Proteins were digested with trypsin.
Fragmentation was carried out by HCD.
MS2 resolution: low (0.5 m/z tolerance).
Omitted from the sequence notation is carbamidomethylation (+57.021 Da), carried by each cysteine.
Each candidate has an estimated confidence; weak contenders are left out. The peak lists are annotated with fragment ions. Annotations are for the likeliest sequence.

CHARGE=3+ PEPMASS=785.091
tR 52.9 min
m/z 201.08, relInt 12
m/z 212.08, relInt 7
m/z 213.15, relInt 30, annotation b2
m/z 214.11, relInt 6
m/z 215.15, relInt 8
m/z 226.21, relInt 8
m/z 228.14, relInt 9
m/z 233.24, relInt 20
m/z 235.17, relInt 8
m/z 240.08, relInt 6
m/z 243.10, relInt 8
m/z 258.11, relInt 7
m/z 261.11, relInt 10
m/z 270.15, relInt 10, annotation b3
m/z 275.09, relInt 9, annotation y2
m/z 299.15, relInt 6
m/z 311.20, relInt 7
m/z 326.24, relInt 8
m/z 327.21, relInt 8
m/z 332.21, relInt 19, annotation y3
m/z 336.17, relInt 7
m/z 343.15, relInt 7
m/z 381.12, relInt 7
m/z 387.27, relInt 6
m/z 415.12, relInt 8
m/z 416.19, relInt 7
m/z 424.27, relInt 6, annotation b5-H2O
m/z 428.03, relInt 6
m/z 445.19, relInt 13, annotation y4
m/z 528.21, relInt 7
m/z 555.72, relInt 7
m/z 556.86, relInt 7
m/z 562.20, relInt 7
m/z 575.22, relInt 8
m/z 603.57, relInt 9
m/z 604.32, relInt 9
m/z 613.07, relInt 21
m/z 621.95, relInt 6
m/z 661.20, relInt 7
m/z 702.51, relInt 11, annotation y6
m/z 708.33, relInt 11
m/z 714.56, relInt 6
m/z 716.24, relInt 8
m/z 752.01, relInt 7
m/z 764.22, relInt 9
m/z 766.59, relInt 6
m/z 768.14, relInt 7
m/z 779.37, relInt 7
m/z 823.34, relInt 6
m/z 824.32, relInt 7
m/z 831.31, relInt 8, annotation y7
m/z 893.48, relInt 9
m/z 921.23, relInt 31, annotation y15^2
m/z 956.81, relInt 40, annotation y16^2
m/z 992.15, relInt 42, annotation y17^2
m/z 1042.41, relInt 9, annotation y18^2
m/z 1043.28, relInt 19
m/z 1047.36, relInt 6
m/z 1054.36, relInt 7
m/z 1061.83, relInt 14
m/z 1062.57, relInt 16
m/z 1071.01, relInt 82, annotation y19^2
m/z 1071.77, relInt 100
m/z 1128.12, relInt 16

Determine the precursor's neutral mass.
With 1.00728 as the proton mass, (m/z − 1.00728) × 3 = 2352.251 Da.

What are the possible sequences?
#1 VIGTAAGFRPFEYLEEQIGKK, firm